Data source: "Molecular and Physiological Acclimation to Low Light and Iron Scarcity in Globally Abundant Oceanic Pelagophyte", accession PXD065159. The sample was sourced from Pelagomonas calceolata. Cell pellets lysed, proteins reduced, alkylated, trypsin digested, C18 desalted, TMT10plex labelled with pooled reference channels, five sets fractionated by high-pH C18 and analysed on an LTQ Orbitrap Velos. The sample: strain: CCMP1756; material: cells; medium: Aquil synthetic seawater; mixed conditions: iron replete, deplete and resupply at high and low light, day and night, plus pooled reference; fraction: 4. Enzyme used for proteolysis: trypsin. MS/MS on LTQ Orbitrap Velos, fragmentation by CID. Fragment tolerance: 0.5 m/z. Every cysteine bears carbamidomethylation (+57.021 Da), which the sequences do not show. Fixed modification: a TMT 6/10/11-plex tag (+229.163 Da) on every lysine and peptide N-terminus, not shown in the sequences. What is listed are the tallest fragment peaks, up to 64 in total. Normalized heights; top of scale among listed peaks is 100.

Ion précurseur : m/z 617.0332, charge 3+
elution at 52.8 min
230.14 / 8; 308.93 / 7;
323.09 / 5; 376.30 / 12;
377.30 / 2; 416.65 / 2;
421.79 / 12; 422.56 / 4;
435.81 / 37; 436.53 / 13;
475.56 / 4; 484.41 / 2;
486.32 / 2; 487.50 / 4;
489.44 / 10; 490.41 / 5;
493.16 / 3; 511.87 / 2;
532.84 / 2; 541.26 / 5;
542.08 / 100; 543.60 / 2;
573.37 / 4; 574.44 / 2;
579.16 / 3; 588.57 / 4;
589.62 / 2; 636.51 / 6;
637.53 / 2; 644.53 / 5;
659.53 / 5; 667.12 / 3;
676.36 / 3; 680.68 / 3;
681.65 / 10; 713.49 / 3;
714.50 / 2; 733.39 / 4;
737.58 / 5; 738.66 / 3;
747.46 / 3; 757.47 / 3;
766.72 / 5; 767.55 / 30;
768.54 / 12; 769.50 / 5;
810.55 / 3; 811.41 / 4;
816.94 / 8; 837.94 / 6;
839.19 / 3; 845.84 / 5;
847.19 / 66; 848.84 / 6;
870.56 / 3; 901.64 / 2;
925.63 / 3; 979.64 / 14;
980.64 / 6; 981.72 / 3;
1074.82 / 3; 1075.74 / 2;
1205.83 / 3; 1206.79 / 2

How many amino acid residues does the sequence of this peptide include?
Residue count: 10.

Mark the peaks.
y1 376.30
y2 489.44
y3 636.51
y4 767.55
y6 979.64
y8 1205.83
b2 644.53
b4 870.56
b4++ 435.81
b5++ 484.41
b6++ 542.08
b9++ 737.58
a3 713.49
y1 iso1 377.30
y3 iso1 637.53
y4 iso1 768.54
y6 iso1 980.64
y8 iso1 1206.79

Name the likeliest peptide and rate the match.
* GKPEPDMFLK: almost certain

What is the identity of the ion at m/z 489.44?
m/z 489.44 is assigned as y2, that is, the last 2 residues (LK), charge 1+.

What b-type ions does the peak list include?
b2, b4, b5, b6 and b9.

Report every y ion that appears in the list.
y1, y2, y3, y4, y6 and y8.